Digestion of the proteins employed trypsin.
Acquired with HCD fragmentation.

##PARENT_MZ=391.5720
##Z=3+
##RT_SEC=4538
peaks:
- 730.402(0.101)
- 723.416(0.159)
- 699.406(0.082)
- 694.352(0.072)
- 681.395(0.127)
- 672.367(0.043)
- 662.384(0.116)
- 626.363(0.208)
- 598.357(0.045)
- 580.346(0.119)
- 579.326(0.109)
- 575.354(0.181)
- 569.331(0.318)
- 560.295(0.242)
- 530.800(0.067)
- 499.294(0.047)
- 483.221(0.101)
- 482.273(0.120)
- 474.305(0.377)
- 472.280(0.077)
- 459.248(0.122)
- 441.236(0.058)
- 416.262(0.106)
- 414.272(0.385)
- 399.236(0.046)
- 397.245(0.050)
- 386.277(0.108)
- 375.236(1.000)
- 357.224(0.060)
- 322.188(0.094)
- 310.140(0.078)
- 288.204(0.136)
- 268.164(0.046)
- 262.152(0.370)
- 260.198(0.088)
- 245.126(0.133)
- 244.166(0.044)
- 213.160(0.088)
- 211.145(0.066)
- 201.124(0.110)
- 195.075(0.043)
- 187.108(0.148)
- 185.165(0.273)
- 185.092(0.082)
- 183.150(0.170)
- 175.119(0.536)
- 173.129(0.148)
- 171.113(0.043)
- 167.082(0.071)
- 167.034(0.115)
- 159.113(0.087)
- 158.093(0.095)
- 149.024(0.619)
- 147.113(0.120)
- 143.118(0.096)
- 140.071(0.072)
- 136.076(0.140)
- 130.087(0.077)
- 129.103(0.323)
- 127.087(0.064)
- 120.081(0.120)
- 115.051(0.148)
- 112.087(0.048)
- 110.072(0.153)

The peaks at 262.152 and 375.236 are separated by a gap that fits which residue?
Difference 113.084, in line with leucine or isoleucine (L/I) (residue mass 113.084).

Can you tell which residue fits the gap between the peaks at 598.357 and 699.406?
Observed difference: 101.049. Matching residue: threonine (T). Residue mass: 101.048.

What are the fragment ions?
375.236 [y3] | 175.119 [y1] | 414.272 [b4] | 474.305 [y4] | 262.152 [y2] | 575.354 [y5] | 245.126 [y2-NH3] | 681.395 [b7-H2O] | 580.346 [b6-H2O] | 662.384 [y6] | 386.277 [a4] | 158.093 [y1-NH3] | 699.406 [b7] | 211.145 [b2-NH3] | 357.224 [y3-H2O] | 397.245 [b4-NH3] | 112.087 [R-NH3 immonium] | 598.357 [b6]

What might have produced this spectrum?
KVSVPSTVISR 0.99

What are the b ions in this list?
b4, b6 and b7.